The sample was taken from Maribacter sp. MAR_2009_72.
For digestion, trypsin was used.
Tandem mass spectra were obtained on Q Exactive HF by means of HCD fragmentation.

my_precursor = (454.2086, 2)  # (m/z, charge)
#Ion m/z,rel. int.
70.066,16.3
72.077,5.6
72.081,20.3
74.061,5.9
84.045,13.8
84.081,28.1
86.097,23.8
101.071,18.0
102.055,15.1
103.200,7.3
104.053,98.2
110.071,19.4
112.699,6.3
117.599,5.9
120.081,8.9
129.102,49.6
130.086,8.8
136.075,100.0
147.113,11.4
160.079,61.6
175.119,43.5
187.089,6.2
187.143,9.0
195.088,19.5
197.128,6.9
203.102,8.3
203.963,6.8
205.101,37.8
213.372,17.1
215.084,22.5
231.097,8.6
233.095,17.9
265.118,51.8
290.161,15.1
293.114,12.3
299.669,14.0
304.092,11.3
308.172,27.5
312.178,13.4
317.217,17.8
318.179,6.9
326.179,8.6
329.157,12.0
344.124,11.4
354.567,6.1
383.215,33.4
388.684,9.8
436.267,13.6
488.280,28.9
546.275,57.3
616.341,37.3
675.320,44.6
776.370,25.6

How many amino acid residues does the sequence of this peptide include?
Residue count: 7.

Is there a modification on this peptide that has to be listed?
The answer is no.

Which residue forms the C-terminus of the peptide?
Arginine, symbol R.

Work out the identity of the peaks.
175.12 y1+ | 312.18 y2+ | 383.22 y3+ | 546.28 y4+ | 675.32 y5+ | 776.37 y6+ | 388.68 y6++ | 233.10 b2+ | 329.16 y5-H2O++ | 215.08 b2-H2O+ | 344.12 b3-H2O+ | 205.10 a2+ | 203.10 TE-CO internal | 231.10 TE internal | 265.12 EY-CO internal | 293.11 EY internal | 74.06 imm T | 84.05 imm E-H2O | 102.06 imm E | 104.05 imm M | 110.07 imm H | 136.08 imm Y

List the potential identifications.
{"MTEYAHR": "99%"}

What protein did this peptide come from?
Serine O-acetyltransferase (SAMN05192540_3007, A0A1H4RZG4, Maribacter dokdonensis), residues 140 to 146 (not unique: other genes encoding it, 3).

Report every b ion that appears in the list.
b2.